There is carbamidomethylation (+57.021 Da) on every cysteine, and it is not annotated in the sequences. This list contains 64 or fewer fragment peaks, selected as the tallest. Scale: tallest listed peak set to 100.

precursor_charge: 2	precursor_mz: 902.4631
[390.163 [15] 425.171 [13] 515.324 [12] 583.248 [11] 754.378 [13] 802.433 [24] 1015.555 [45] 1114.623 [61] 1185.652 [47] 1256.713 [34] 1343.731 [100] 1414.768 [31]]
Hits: {"SSQSASAAVNVTADASIPK": 0.90}
PTMs: none; Formula: C74H126N22O30; Theoretical neutral mass: 1802.9010 Da; Matched intensity: 91%; Bond coverage: 8 of 18; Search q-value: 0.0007; Species: Arabidopsis thaliana; Measured neutral mass: 1802.912 Da
Annotated peaks: y5 (515.324), y8 (802.433), y10 (1015.555), y11 (1114.623), y12 (1185.652), y13 (1256.713), y14 (1343.731), y15 (1414.768), b4 (390.163)

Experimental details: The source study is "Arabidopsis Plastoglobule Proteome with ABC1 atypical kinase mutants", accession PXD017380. The specimen is from Arabidopsis thaliana. The sample: strain: Col-0; time: 2.5 weeks growth; medium: soil, 16 hour photoperiod. Cleavage enzyme: trypsin. These spectra were measured on Q Exactive.